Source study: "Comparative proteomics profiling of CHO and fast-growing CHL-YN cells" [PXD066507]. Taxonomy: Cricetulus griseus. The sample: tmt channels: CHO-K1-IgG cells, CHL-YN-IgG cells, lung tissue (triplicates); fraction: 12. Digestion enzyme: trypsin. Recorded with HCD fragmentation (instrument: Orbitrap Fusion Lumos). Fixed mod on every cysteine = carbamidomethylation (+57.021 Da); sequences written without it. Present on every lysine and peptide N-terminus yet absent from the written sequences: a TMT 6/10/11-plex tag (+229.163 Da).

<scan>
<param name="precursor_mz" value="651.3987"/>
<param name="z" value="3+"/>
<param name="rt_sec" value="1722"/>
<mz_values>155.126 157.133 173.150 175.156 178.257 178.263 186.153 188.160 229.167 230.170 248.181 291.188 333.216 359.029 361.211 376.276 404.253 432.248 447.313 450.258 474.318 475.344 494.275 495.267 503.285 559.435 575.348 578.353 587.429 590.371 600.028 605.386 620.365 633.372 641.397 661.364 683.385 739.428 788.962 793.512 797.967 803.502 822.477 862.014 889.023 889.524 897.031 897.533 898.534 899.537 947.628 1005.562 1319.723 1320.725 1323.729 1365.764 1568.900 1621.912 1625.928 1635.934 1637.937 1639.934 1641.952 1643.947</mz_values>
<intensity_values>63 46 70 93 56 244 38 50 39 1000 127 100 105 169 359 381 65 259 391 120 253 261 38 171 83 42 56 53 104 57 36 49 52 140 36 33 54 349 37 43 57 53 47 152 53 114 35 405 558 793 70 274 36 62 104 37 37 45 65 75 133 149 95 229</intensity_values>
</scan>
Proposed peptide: KSESDKDVK
Probability correct: 0.99
Other candidates: -
Mods: only the fixed ones
Theoretical neutral mass: 1951.1761 Da
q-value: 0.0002
Neutral mass: 1951.174 Da
Order not fixed by the main ion series: S2-E3, S4-D5
Assigned peaks: 230.170 whole tag; 376.276 y1; 474.318 y4++; 475.344 y2; 494.275 b5-H2O++; 503.285 b5++; 559.435 a1; 575.348 y6++; 587.429 b1; 590.371 y3; 683.385 y8++; 739.428 b7++; 788.962 b8++; 803.502 b3; 947.628 y4; 1005.562 b5; 1365.764 y8